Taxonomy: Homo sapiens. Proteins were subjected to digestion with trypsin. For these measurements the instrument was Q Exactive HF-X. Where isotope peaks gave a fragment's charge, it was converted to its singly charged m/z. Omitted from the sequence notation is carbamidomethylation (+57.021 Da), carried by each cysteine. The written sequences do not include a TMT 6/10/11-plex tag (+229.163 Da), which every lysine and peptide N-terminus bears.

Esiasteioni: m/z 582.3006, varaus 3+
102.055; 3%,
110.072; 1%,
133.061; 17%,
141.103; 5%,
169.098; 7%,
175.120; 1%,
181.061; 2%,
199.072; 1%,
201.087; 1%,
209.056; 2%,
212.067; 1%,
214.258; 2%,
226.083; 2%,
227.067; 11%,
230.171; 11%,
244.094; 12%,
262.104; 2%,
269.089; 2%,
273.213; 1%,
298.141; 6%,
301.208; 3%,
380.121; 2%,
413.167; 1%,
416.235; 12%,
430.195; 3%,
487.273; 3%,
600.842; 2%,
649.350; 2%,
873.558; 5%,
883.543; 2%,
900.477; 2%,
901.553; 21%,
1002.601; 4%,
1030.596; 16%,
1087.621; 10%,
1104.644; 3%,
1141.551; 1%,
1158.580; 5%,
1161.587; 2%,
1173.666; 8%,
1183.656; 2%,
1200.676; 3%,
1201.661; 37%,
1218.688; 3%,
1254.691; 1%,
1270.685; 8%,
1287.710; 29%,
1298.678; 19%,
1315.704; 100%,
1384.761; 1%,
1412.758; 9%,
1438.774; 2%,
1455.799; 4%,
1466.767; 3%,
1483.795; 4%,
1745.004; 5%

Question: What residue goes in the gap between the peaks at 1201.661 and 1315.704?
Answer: For a gap of 114.043, the match is asparagine (N), with residue mass 114.043.

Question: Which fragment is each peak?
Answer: 133.06 y1 +N, 262.10 y2 +E, 430.20 y4 +PA, 301.21 b1 +A, 416.24 b2 +D, 487.27 b3 +A, 901.55 b5 +GK, 1030.60 b6 +E, 1087.62 b7 +G, 1201.66 b8 +N, 1315.70 b9 +N, 1412.76 b10 +P, 1483.80 b11 +A, 244.09 y2-H2O, 413.17 y4-NH3, 883.54 b5-H2O, 1183.66 b8-H2O, 1298.68 b9-NH3, 649.35 b9-H2O^2+, 1466.77 b11-NH3, 273.21 a1, 873.56 a5, 1002.60 a6, 1173.67 a8, 1287.71 a9, 1384.76 a10, 1455.80 a11, 141.10 internal PA-CO, 169.10 internal PA, 201.09 internal AE, 298.14 internal PAE, 102.06 imm(E), 230.17 intact tag

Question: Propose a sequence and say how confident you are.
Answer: ADAGKEGNNPAEN
Probability correct: 99%

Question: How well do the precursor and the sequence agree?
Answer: Theory gives m/z 582.3004; the error is then +0.4 ppm.

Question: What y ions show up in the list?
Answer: y1, y2 and y4.

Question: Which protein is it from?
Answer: Non-histone chromosomal protein HMG-17 (HMGN2, P05204), residues 60 to 72.